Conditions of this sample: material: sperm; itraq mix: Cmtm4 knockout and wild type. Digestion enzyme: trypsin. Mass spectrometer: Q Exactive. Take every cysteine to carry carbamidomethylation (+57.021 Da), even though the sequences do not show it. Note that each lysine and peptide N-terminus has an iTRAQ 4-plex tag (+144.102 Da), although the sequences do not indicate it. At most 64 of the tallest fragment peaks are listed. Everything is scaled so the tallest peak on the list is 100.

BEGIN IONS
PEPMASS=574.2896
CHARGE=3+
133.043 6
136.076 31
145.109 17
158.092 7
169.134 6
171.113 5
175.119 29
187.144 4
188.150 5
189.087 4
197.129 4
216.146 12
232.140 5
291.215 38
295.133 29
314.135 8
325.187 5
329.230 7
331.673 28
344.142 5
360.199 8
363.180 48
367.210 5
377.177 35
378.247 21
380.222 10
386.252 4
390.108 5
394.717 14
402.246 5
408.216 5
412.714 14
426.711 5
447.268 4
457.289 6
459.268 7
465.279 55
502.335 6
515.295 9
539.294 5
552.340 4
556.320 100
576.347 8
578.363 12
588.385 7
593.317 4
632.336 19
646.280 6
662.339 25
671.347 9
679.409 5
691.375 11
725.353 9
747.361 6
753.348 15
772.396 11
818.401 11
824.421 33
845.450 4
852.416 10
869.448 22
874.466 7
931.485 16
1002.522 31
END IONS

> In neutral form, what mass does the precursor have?
1719.847 Da, which is the difference m/z − 1.00728 multiplied by 3.

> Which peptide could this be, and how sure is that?
REYCVPTDPVQGR (prob. 0.99)

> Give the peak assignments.
556.320,y5
377.177,b4 2+
824.421,a5
136.076,immonium Y
175.119,y1
869.448,y8
145.109,intact tag
753.348,b4
772.396,y7
852.416,b5
725.353,a4
671.347,y6
360.199,y3
314.135,int PTD
459.268,y4
158.092,y1-NH3
133.043,immonium C(cam)
426.711,b5 2+
539.294,y5-NH3
325.187,int PVQ
232.140,y2
593.317,b3